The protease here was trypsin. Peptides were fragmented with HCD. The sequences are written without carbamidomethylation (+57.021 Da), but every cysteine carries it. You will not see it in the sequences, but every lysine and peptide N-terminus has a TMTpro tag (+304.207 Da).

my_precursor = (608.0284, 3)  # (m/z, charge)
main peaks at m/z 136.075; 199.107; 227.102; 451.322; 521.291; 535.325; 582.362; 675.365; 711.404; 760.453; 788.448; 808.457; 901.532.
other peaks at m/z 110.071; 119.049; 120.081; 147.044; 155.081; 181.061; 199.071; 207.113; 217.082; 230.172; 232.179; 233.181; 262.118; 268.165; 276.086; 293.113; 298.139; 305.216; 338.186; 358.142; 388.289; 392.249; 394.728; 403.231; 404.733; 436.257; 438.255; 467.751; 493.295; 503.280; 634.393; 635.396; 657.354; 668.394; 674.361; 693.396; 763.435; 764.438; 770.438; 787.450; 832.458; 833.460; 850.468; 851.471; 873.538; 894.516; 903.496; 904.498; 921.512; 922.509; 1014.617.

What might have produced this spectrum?
SEPGLLIPEMK
Probability: 0.99

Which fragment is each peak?
| m/z | ion |
|---|---|
| 155.08 | internal PG |
| 199.11 | internal EP-CO |
| 227.10 | internal EP |
| 268.17 | internal PGL |
| 305.22 | cleaved tag |
| 358.14 | internal PEM |
| 392.25 | b1 |
| 404.73 | y4^2 |
| 451.32 | y1 |
| 493.30 | a2 |
| 503.28 | b2-H2O |
| 521.29 | b2 |
| 582.36 | y2 |
| 657.35 | b4-H2O |
| 675.37 | b4 |
| 693.40 | y3-H2O |
| 711.40 | y3 |
| 760.45 | a5 |
| 770.44 | b5-H2O |
| 788.45 | b5 |
| 808.46 | y4 |
| 873.54 | a6 |
| 901.53 | b6 |
| 1014.62 | b7 |